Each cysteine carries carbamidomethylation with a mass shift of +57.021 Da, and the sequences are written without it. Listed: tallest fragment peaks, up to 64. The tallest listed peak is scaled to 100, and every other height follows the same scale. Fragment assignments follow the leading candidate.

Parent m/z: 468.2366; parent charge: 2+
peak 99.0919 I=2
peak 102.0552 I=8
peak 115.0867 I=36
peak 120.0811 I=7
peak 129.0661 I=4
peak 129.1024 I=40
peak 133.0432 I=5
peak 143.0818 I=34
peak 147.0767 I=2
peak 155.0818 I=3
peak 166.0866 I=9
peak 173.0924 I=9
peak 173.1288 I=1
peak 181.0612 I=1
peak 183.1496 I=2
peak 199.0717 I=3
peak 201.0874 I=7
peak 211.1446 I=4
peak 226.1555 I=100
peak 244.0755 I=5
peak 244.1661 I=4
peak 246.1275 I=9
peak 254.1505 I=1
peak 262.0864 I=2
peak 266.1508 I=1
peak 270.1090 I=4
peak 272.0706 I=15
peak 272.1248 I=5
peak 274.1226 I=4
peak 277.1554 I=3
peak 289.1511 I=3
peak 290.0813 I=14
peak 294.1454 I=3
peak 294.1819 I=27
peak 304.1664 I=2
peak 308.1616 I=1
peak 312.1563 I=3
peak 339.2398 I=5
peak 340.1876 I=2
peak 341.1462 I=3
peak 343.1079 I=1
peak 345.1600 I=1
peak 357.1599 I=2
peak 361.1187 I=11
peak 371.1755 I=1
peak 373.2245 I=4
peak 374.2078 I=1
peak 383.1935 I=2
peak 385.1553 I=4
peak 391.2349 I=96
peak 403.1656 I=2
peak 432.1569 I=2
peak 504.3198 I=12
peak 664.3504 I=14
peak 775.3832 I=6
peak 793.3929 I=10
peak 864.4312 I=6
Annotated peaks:
  166.0866 y(1)
  294.1819 y(2)
  391.2349 y(3)
  504.3198 y(4)
  664.3504 y(5)
  793.3929 y(6)
  864.4312 y(7)
  143.0818 b(2)
  272.1248 b(3)
  432.1569 b(4)
  277.1554 y(2)-17
  373.2245 y(3)-18
  374.2078 y(3)-17
  775.3832 y(6)-18
  115.0867 a(2)
  173.0924 internal-AE-28
  183.1496 internal-LP-28
  201.0874 internal-AE
  211.1446 internal-LP
  226.1555 internal-PK
  246.1275 internal-CL-28
  262.0864 internal-EC-28
  272.0706 internal-EC-18
  274.1226 internal-CL
  290.0813 internal-EC
  339.2398 internal-LPK
  343.1079 internal-AEC-18
  361.1187 internal-AEC
  371.1755 internal-CLP
  385.1553 internal-ECL-18
  403.1656 internal-ECL
  102.0552 imm E
  120.0811 imm F
  133.0432 imm C(cam)
What it could be: {"AAECLPKF": "99%"}
Modifications: only the fixed ones
Chemical formula: C42H66N10O12S
Theoretical neutral mass: 934.4582 Da
Mass error: +0.4 ppm

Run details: The sample material stems from Caenorhabditis elegans. Experimental condition: strain: syp-4::ha(ie29); gfp::cosa-1(meIs8); genotype: HA-tagged SYP-4, GFP-tagged COSA-1; material: meiotic nuclei from germline; time: young adult (48 hours after L1); medium: peptone-enriched nematode growth medium with E. coli OP50; treatment: bait: anti-HA antibody (SYP-4::HA); extract: anti-HA immunoprecipitation, in-gel digestion. Digestion was done with chymotrypsin.